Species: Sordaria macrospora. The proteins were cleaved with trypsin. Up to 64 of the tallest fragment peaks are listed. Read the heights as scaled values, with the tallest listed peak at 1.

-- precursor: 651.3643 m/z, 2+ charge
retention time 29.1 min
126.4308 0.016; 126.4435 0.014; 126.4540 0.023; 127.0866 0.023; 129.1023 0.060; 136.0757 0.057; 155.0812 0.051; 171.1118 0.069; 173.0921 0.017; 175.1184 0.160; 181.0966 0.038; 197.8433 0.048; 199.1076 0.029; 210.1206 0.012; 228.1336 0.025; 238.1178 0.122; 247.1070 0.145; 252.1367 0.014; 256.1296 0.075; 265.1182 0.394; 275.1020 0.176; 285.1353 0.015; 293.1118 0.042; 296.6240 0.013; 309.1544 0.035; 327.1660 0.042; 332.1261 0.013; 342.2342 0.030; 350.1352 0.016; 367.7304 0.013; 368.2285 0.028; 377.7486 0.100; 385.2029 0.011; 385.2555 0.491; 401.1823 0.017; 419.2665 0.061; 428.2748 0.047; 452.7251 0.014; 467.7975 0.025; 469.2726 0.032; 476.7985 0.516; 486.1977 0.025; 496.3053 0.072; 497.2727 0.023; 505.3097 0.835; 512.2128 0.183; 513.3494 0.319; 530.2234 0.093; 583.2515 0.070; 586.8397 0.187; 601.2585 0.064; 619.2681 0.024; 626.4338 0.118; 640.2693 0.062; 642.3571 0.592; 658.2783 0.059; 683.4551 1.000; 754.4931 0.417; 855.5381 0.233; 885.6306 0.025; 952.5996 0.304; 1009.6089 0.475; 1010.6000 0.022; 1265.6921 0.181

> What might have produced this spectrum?
1. EYGPTAGIKPLR | secure, 99%

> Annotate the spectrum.
internal GP-CO at 127.0866, imm(Y) at 136.0757, internal GP at 155.0812, internal GI at 171.1118, internal TA at 173.0921, y(1)+ at 175.1184, internal PT-H2O at 181.0966, internal PT at 199.1076, internal GPT-H2O at 238.1178, internal GPT at 256.1296, a(2)+ at 265.1182, b(2)-H2O+ at 275.1020, b(2)+ at 293.1118, internal GPTA at 327.1660, b(3)-H2O+ at 332.1261, y(6)++ at 342.2342, b(3)+ at 350.1352, y(3)-NH3+ at 368.2285, y(7)++ at 377.7486, y(3)+ at 385.2555, y(8)-H2O++ at 419.2665, y(8)++ at 428.2748, y(9)-H2O++ at 467.7975, y(9)++ at 476.7985, y(10)-H2O++ at 496.3053, y(10)++ at 505.3097, y(4)+ at 513.3494, b(5)-H2O+ at 530.2234, y(11)++ at 586.8397, b(6)-H2O+ at 601.2585, b(6)+ at 619.2681, y(5)+ at 626.4338, precursor-H2O++ at 642.3571, b(7)-H2O+ at 658.2783, y(6)+ at 683.4551, y(7)+ at 754.4931, y(8)+ at 855.5381, y(9)+ at 952.5996, y(10)+ at 1009.6089

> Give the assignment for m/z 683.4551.
m/z 683.4551 is identified as y(6)+, representing the last 6 residues (GIKPLR), charge 1+.

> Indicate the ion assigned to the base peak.
The peak at m/z 683.4551 belongs to y(6)+, i.e. the last 6 residues (GIKPLR), charge 1+.

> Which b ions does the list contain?
b2, b3 and b6.